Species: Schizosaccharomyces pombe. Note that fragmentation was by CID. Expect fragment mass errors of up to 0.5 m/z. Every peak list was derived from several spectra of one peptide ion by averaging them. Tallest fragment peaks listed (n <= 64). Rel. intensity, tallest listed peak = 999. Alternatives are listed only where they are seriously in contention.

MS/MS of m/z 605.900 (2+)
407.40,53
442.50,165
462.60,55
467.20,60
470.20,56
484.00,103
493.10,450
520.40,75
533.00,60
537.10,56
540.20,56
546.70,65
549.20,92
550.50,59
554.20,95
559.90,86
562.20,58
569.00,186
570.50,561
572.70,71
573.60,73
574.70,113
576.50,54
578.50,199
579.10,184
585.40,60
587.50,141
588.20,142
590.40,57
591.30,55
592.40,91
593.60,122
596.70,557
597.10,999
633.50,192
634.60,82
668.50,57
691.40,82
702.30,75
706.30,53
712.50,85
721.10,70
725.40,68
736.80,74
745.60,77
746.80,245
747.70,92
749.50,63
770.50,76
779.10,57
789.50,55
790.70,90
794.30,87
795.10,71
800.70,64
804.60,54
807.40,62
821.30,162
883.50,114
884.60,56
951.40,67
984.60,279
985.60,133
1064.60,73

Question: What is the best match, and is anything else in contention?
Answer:
* ILTHIILFLK | 0.99

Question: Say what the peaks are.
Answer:
407.40	y3
442.50	y7^2
493.10	y8^2
520.40	y4
578.50	b5
597.10	prec-H2O^2
633.50	y5
634.60	y5+i
691.40	b6
746.80	y6
747.70	y6+i
804.60	b7
883.50	y7
884.60	y7+i
984.60	y8
985.60	y8+i
1064.60	b9

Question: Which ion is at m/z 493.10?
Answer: m/z 493.10 is due to y8^2, that is, the last 8 residues (THIILFLK), charge 2+.

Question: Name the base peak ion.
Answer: The ion prec-H2O^2 gives the peak at m/z 597.10; it corresponds to the whole peptide after loss of water.

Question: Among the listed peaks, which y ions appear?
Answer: y3, y4, y5, y6, y7 and y8.

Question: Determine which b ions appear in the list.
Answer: b5, b6, b7 and b9.